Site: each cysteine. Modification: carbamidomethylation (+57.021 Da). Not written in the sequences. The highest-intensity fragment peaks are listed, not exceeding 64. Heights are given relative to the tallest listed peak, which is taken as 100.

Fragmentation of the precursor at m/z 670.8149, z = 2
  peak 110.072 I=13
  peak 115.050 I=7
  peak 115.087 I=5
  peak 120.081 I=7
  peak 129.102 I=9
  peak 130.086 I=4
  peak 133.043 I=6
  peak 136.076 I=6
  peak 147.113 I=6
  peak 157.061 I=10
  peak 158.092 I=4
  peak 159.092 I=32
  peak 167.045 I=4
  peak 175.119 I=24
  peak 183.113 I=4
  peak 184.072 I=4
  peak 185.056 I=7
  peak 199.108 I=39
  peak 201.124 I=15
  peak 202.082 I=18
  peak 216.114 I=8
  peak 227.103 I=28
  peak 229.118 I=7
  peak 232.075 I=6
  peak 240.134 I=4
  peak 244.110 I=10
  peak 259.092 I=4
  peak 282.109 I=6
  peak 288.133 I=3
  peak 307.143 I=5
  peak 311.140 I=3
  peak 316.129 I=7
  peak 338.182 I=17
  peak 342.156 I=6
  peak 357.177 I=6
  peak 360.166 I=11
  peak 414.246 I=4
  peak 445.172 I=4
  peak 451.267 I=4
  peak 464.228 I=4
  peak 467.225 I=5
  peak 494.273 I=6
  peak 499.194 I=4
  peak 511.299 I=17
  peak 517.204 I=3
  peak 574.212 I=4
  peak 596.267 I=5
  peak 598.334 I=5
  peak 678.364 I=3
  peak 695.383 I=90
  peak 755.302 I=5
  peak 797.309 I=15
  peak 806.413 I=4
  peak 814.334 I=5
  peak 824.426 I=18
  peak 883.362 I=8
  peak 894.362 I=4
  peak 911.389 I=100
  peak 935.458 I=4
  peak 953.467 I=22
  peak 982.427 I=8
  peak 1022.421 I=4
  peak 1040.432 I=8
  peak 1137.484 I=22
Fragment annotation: 158.092 y1-NH3, 159.092 immonium W, 175.119 y1, 184.072 b3-H2O, 202.082 b3, 240.134 internal-PAA, 414.246 y4, 445.172 internal-WEE, 494.273 y5-NH3, 499.194 b5-H2O, 511.299 y5, 517.204 b5, 598.334 y6, 695.383 y7, 806.413 y8-H2O, 824.426 y8, 935.458 y9-H2O, 953.467 y9
Peptide call: GSGWEEPSPPAAR
Probability correct: 0.99
Modifications: none
Molecular formula: C58H85N17O20
Calculated monoisotopic mass: 1339.6157 Da
Mass error: -0.3 ppm
Cleavages seen: 8 of 12
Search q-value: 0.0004
Precursor neutral mass: 1339.615 Da
Order taken from the database: G1-G3, P10-A12

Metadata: Species listed for the study: Spodoptera frugiperda and Trichoplusia ni. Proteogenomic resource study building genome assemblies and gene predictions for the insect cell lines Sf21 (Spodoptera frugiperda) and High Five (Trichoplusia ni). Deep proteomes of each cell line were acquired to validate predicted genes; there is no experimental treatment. Experimental condition: strain: Sf21; material: cells; extract: tryptic peptides, high pH reversed-phase prefractionated; method: MaxQuant Andromeda peak list, HCD FTMS. Proteolysis: trypsin. Charge deconvolution was applied to those fragments whose charge was readable.